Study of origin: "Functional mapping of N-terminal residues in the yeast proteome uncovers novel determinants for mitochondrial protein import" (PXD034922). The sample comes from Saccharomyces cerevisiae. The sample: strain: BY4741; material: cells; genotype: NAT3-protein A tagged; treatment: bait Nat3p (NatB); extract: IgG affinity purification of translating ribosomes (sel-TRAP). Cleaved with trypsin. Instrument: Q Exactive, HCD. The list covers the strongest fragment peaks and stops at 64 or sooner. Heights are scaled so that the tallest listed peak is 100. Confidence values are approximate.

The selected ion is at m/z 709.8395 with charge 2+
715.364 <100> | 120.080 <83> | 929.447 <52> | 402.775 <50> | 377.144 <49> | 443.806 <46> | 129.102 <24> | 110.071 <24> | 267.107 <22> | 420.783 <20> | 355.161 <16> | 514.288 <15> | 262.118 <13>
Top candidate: FNDLDVPEQVDK (probable)
Calculated monoisotopic mass: 1417.6725 Da; Precursor mass error: -5.7 ppm; Backbone bonds with an ion: 4 of 11; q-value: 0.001; Species: Saccharomyces cerevisiae; Residues whose order the peaks leave open: F1-N2, D5-V6, P7-K12
Identified fragments: 120.080 -> immonium F, 129.102 -> y1-H2O, 262.118 -> b2, 355.161 -> internal PEQ, 377.144 -> b3, 715.364 -> y6, 929.447 -> y8